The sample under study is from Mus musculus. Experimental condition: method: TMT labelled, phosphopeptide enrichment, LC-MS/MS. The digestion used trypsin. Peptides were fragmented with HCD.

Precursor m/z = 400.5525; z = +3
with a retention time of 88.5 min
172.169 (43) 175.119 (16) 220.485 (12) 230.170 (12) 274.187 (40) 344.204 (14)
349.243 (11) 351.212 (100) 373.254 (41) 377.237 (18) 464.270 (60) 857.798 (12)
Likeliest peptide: (tmt)-FSVS(ph)PVVR [secure, 99%]
Modified residues: a TMT 6/10/11-plex tag on the N-terminus and phosphorylation on S4
Elemental formula: C49[13C]4H88N12[15N]O16P
Calculated monoisotopic mass: 1198.6314 Da
Precursor mass error: +3.5 ppm
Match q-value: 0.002
From protein: Elongation factor 2 (Eef2, P58252)
Taxon: Mus musculus
Measured neutral mass: 1198.636 Da
Order taken from the database: V3-P5
What each peak is: 464.270 [b2]; 373.254 [y3]; 274.187 [y2]; 377.237 [b1]; 175.119 [y1]; 230.170 [cleaved tag]; 349.243 [a1]